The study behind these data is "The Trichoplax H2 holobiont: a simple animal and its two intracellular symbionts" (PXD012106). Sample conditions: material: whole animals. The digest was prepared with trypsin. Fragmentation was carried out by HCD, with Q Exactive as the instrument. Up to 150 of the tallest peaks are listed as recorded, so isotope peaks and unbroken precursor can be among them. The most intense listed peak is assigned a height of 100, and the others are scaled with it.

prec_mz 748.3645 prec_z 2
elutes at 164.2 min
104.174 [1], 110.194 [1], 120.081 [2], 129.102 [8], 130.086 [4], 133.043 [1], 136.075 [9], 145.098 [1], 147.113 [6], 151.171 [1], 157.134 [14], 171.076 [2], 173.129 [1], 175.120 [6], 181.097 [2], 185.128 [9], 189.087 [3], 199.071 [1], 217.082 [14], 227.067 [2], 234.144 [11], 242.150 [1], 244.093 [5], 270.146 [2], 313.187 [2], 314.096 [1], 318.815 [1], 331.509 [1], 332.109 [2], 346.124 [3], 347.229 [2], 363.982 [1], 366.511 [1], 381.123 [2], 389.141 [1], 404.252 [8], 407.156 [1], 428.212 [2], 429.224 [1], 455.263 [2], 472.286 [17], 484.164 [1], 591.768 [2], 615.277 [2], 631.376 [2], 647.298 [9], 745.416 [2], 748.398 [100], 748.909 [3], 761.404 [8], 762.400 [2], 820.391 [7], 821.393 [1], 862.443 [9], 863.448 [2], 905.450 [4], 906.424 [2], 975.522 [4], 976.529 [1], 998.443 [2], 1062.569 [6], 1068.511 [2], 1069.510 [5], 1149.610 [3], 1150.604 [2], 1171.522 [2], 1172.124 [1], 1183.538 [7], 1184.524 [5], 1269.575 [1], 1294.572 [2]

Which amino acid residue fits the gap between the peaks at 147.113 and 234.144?
Gap of 87.031 observed, consistent with residue mass 87.032 for serine (S).

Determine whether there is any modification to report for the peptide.
Yes; carbamidomethylation on C6.

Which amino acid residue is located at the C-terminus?
Residue: lysine (K).

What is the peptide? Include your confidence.
1) ALQDYC[+57.0215]NNLGLSK	almost certain, 99%

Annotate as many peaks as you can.
129.102 = y1-H2O; 130.086 = y1-NH3; 133.043 = imm. C(cam); 136.075 = imm. Y; 147.113 = y1; 157.134 = a2; 185.128 = b2; 234.144 = y2; 313.187 = b3; 347.229 = y3; 404.252 = y4; 407.156 = int. QDY; 428.212 = b4; 631.376 = y6; 647.298 = y11-H2O^2; 745.416 = y7; 905.450 = y8; 1068.511 = y9; 1183.538 = y10; 1294.572 = y11-NH3

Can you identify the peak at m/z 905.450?
m/z 905.450 is labelled y8, which refers to the last 8 residues (CNNLGLSK), charge 1+.

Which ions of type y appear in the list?
y1, y2, y3, y4, y6, y7, y8, y9 and y10.

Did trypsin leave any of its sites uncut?
No.

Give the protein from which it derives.
Cupin-like domain-containing protein (TRIADDRAFT_64103, B3S1W2, Trichoplax adhaerens), residues 37 to 49.